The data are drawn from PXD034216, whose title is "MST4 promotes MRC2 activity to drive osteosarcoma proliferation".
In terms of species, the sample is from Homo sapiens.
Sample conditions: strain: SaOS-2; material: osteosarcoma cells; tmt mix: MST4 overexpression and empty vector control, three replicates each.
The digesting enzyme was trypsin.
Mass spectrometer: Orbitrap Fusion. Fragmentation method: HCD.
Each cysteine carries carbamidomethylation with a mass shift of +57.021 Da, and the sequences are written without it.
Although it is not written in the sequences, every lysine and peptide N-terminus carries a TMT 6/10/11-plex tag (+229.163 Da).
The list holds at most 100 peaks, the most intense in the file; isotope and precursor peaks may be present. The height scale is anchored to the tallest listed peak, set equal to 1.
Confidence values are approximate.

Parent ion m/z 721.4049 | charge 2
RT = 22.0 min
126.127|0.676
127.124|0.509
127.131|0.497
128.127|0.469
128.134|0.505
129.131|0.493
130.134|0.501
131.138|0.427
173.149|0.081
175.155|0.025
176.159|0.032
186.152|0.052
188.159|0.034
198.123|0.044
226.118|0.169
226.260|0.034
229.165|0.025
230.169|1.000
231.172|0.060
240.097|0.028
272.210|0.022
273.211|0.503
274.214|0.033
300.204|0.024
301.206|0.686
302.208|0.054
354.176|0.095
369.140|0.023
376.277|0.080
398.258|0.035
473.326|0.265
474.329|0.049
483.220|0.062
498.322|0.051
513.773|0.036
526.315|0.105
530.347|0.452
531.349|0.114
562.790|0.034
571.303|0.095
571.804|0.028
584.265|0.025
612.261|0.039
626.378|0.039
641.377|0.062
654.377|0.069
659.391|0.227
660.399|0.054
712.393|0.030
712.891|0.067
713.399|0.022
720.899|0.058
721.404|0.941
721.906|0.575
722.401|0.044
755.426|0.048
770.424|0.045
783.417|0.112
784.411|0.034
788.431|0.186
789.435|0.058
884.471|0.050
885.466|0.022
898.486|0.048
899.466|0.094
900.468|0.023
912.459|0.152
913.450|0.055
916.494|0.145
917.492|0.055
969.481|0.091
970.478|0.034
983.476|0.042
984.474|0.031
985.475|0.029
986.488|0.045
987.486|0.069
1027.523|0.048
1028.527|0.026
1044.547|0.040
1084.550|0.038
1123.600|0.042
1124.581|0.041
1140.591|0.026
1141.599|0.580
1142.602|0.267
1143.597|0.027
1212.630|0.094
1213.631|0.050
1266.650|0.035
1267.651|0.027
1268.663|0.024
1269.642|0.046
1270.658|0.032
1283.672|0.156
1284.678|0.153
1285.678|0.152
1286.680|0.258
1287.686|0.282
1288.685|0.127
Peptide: APQQEEGPK
Estimated confidence: 0.99
Formula: C57[13C]8H106N14[15N]2O20
Theoretical neutral mass: 1440.7978 Da
Share of listed intensity explained: 84%
Bonds covered: 8 of 8
Order taken from the database: none
Ions assigned: [(126.127, "reporter"), (127.124, "reporter"), (127.131, "reporter"), (128.127, "reporter"), (128.134, "reporter"), (129.131, "reporter"), (130.134, "reporter"), (131.138, "reporter"), (198.123, "internal-PQ-CO"), (226.118, "internal-PQ"), (230.169, "cleaved tag"), (231.172, "cleaved tag M+1"), (273.211, "a_1"), (274.214, "a_1 M+1"), (301.206, "b_1"), (302.208, "b_1 M+1"), (354.176, "internal-PQQ"), (376.277, "y_1"), (398.258, "b_2"), (473.326, "y_2"), (474.329, "y_2 M+1"), (483.220, "internal-PQQE"), (498.322, "a_3"), (513.773, "y_7-H2O(2+)"), (526.315, "b_3"), (530.347, "y_3"), (531.349, "y_3 M+1"), (562.790, "y_8-NH3(2+)"), (571.303, "y_8(2+)"), (571.804, "y_8(2+) M+1"), (612.261, "internal-PQQEE"), (626.378, "a_4"), (641.377, "y_4-H2O"), (654.377, "b_4"), (659.391, "y_4"), (660.399, "y_4 M+1"), (712.393, "prec-H2O(2+)"), (712.891, "prec-NH3(2+)"), (713.399, "prec-NH3(2+) M+1"), (721.404, "prec(2+)"), (721.906, "prec(2+) M+1"), (722.401, "prec(2+) M+2"), (755.426, "a_5"), (770.424, "y_5-H2O"), (783.417, "b_5"), (788.431, "y_5"), (789.435, "y_5 M+1"), (898.486, "y_6-H2O"), (899.466, "y_6-NH3"), (900.468, "y_6-NH3 M+1"), (912.459, "b_6"), (916.494, "y_6"), (917.492, "y_6 M+1"), (969.481, "b_7"), (970.478, "b_7 M+1"), (1027.523, "y_7-NH3"), (1028.527, "y_7-NH3 M+1"), (1044.547, "y_7"), (1123.600, "y_8-H2O"), (1124.581, "y_8-NH3"), (1141.599, "y_8"), (1142.602, "y_8 M+1"), (1143.597, "y_8 M+2")]